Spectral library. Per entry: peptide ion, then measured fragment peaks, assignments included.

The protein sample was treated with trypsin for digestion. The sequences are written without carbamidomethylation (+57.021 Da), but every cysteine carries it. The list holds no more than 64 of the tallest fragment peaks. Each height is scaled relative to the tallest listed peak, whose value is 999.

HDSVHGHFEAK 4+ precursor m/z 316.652
<peaks>
- 100.076,58
- 101.017,78
- 102.055,59 [imm. E]
- 102.128,999
- 110.071,640 [imm. H]
- 120.081,483 [imm. F]
- 127.087,84
- 129.102,189 [y1-H2O]
- 130.086,141 [y1-NH3]
- 141.103,25
- 144.048,85
- 147.113,153 [y1]
- 152.580,34
- 167.093,72 [internal HG-CO]
- 173.129,56
- 175.119,44
- 195.089,68 [internal HG]
- 197.100,45
- 197.115,13
- 198.070,28
- 201.123,23 [y2-NH3]
- 204.135,25
- 218.150,84 [y2]
- 226.065,62
- 235.082,27 [b2-H2O]
- 241.602,80
- 245.125,12
- 248.117,121
- 252.110,13
- 253.093,111 [b2]
- 255.600,14
- 257.139,14
- 257.248,12
- 262.151,50
- 267.117,13
- 277.119,29 [internal FE]
- 287.141,14
- 287.493,37
- 288.630,22 [b5 2+]
- 292.104,35
- 299.020,27
- 299.062,49
- 304.101,28
- 308.111,21
- 309.801,21
- 314.137,23
- 322.113,40 [b3-H2O]
- 329.182,64 [y3-H2O]
- 340.124,66 [b3]
- 342.157,20 [internal GHF]
- 347.194,14 [y3]
- 349.187,40
- 350.182,27
- 371.673,145
- 373.132,25
- 385.671,84 [b7 2+]
- 393.226,12
- 421.183,33 [b4-H2O]
- 432.256,49
- 436.215,65
- 438.246,13
- 439.193,27 [b4]
- 494.265,33 [y4]
- 633.273,37 [b6]
</peaks>
Conf.: 99%